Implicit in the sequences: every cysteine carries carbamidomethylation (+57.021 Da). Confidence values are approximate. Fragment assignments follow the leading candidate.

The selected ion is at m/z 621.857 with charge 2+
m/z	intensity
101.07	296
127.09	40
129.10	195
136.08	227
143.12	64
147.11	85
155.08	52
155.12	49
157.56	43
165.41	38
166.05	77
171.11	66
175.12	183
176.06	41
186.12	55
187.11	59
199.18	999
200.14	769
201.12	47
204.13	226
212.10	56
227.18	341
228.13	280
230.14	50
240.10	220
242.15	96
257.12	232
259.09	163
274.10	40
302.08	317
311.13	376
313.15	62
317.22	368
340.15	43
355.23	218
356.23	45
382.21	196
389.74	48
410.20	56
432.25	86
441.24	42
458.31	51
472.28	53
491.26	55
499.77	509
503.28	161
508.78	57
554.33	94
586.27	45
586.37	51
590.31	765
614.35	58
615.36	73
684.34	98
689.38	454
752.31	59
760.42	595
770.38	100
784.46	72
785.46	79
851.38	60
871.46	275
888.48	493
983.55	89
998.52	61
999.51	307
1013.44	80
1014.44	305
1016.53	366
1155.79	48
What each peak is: 199.18 a2; 590.31 y6; 760.42 y8; 499.77 y10-H2O(2+); 888.48 y9; 689.38 y7; 317.22 y3; 1016.53 y10; 227.18 b2; 999.51 y10-NH3; 101.07 imm Q; 871.46 y9-NH3; 257.12 int(QQ); 204.13 y2; 355.23 b3; 129.10 y1-H2O; 503.28 y5; 242.15 int(IQ); 554.33 b5; 432.25 y4; 147.11 y1; 171.11 int(AV); 143.12 int(AV-CO); 998.52 y10-H2O; 187.11 y2-NH3; 508.78 y10(2+); 186.12 y2-H2O; 274.10 int(SAD)
Proposed sequence: LIQQAVSADLGK, high
PTMs: none
Monoisotopic mass: 1241.6980 Da
Matched intensity: 61%
Bond coverage: 10 of 11
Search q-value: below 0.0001
Neutral mass: 1241.699 Da
Residues whose order the peaks leave open: none

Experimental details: Sample details: organism: Liquorilactobacillus hordei; strain: TMW 1.1822; material: whole culture cells; treatment: none (single culture); time: 10 hour; medium: water kefir medium. The sample was digested using trypsin. Instrument: Q Exactive HF; fragmentation: HCD.